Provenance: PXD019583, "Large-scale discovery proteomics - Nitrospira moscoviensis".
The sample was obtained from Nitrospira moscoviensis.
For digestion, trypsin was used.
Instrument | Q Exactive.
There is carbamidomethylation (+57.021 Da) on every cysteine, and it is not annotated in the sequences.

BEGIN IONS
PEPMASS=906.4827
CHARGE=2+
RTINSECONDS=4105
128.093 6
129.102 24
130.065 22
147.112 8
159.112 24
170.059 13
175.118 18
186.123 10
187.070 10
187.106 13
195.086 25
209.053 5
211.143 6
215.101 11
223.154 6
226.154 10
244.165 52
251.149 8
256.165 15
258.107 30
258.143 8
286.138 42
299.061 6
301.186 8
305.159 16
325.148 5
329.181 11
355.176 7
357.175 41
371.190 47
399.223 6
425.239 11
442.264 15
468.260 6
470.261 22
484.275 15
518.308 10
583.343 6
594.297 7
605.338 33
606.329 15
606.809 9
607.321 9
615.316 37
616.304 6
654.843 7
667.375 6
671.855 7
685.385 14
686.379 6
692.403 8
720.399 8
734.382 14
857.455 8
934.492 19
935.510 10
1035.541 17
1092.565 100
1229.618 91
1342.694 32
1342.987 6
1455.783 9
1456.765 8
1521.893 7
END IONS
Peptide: VDAALLHGTSLESPVFR, probability 99%
Modifications: none | Monoisotopic mass: 1810.9577 Da | Bonds covered: 12 of 16 | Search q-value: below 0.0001 | Source protein: Cytochrome c-552/4 domain-containing protein (NITMOv2_3615, A0A0K2GHB7) | Position in protein: 91-107 | Organism: Nitrospira moscoviensis | Stretches of unproven order: V1-D2, S10-L11, P14-F16
Explained peaks: [(175.118, "y1"), (518.308, "y4"), (605.338, "y5"), (734.382, "y6"), (934.492, "y8"), (1035.541, "y9"), (1092.565, "y10"), (1229.618, "y11"), (615.316, "y11++"), (1342.694, "y12"), (671.855, "y12++"), (1455.783, "y13"), (215.101, "b2"), (286.138, "b3"), (357.175, "b4"), (470.261, "b5"), (583.343, "b6"), (720.399, "b7"), (305.159, "y2-NH3"), (187.106, "a2"), (258.143, "a3"), (329.181, "a4"), (442.264, "a5"), (692.403, "a7"), (187.070, "int. DA"), (195.086, "int. HG"), (223.154, "int. LH-CO"), (251.149, "int. LH"), (256.165, "int. AAL"), (258.107, "int. DAA"), (371.190, "int. DAAL")]